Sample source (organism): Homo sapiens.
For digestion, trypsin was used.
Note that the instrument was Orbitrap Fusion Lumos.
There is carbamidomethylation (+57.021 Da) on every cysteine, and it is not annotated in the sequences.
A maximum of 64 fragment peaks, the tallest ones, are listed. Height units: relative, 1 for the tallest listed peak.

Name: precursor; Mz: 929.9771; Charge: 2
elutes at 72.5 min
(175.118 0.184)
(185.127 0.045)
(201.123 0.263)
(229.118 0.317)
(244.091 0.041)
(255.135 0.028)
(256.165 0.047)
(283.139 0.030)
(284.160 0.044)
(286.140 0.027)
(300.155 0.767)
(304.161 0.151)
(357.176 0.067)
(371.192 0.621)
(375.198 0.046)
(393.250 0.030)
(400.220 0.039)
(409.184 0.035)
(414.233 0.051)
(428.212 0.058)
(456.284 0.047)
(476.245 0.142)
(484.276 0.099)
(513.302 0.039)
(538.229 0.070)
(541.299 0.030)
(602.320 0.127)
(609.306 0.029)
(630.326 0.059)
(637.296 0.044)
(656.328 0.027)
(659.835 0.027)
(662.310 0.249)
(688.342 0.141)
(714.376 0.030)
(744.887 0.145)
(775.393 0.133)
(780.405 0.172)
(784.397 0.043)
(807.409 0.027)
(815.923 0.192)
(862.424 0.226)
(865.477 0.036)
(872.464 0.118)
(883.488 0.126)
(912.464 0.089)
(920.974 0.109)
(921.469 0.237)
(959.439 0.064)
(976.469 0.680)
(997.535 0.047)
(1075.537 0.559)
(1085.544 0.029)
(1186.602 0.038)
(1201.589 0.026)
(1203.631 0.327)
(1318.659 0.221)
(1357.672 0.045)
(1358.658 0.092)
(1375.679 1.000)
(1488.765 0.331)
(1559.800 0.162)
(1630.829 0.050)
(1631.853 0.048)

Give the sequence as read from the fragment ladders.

Neutral mass 1857.940 Da (precursor m/z 929.9771, 2+).

y series, read from the C-terminus, beginning at water plus a proton (19.018):
y1 175.118: +156.100 = R
y2 304.161: +129.043 = E
y3 375.198: +71.037 = A
y4 476.245: +101.047 = T
y(n) 662.310: +186.065 = possibly W, or A + D, or E + G
y(n) 775.393: +113.083 = L/I
y(n) 862.424: +87.031 = S
y(n) 976.469: +114.045 = N
y(n) 1075.537: +99.068 = V
y(n) 1203.631: +128.094 = K
y(n) 1318.659: +115.028 = D
y(n) 1375.679: +57.020 = G
y(n) 1488.765: +113.086 = L/I
y(n) 1559.800: +71.035 = A
y(n) 1630.829: +71.029 = A
Last y ion to whole peptide (MH+): 228.12 = possibly D + L/I, or E + V

The b series is read from the N-terminus and starts from a proton (1.007):
b2 229.118: +228.111 = possibly D + L/I, or E + V, or M + P
b3 300.155: +71.037 = A
b4 371.192: +71.037 = A
b5 484.276: +113.084 = L/I
b6 541.299: +57.023 = G
b7 656.328: +115.029 = D
b9 883.488: +227.160 = possibly K + V
b10 997.535: +114.047 = N

So far the sequence reads <228.111>AALGDKVNSL<186.065>TAER, with masses in place of the unread parts. I and L are not distinguished.

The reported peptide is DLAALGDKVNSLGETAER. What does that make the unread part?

DL accounts for the 228.111 gap (calc. 228.111).
GE accounts for the 186.065 gap (calc. 186.064).
Peptide mass: 1857.943 Da (calculated).

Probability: 0.99
Ion assignments: y1 at 175.12 | internal LA at 185.13 | a2 at 201.12 | b2 at 229.12 | internal LAA at 256.17 | internal LGD at 286.14 | b3 at 300.16 | y2 at 304.16 | internal ALGD at 357.18 | b4 at 371.19 | y3 at 375.20 | internal GDKV at 400.22 | internal LGDK at 414.23 | a5 at 456.28 | y4 at 476.25 | b5 at 484.28 | a6 at 513.30 | b6 at 541.30 | y11^2 at 602.32 | b7 at 656.33 | y12^2 at 659.84 | y6 at 662.31 | y13^2 at 688.34 | y14^2 at 744.89 | y7 at 775.39 | y15^2 at 780.41 | y16-NH3^2 at 807.41 | y16^2 at 815.92 | y8 at 862.42 | b9-H2O at 865.48 | y17^2 at 872.46 | b9 at 883.49 | p-H2O^2 at 920.97 | p-NH3^2 at 921.47 | y9-NH3 at 959.44 | y9 at 976.47 | b10 at 997.54 | y10 at 1075.54 | y11-NH3 at 1186.60 | y11 at 1203.63 | y12 at 1318.66 | y13-H2O at 1357.67 | y13-NH3 at 1358.66 | y13 at 1375.68 | y14 at 1488.77 | y15 at 1559.80 | y16 at 1630.83